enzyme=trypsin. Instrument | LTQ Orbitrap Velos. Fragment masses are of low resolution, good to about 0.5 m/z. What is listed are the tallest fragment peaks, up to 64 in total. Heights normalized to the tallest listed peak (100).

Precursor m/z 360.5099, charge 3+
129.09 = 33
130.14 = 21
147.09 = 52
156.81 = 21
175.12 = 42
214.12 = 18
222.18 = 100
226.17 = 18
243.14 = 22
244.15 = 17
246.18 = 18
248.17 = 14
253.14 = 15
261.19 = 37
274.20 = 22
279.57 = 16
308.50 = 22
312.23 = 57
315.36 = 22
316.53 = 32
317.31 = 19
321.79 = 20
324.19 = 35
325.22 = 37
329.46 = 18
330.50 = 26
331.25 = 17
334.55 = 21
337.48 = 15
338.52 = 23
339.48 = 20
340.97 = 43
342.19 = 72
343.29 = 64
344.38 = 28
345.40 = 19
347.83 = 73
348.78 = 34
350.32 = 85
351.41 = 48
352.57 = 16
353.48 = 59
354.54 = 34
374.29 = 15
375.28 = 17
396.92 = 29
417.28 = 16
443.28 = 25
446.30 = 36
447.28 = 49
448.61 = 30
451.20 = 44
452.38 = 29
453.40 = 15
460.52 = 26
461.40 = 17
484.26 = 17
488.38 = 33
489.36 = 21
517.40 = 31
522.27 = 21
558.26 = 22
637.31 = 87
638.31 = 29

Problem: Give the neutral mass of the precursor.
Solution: With 1.00728 as the proton mass, (m/z − 1.00728) × 3 = 1078.508 Da.

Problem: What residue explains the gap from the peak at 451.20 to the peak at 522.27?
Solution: The peaks are 71.07 apart, matching alanine (A) with residue mass 71.04.

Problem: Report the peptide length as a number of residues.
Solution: 8 residues.

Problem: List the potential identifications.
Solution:
#1 RFFADMHR [0.98]

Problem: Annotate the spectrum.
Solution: 175.12: y1; 312.23: y2; 443.28: y3; 558.26: y4; 279.57: y4++; 315.36: y5++; 451.20: b3; 226.17: b3++; 522.27: b4; 637.31: b5; 129.09: a1; 638.31: b5 M+1

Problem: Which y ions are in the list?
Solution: y1, y2, y3, y4 and y5.

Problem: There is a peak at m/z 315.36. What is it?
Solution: m/z 315.36 is assigned as y5++, that is, the last 5 residues (ADMHR), charge 2+.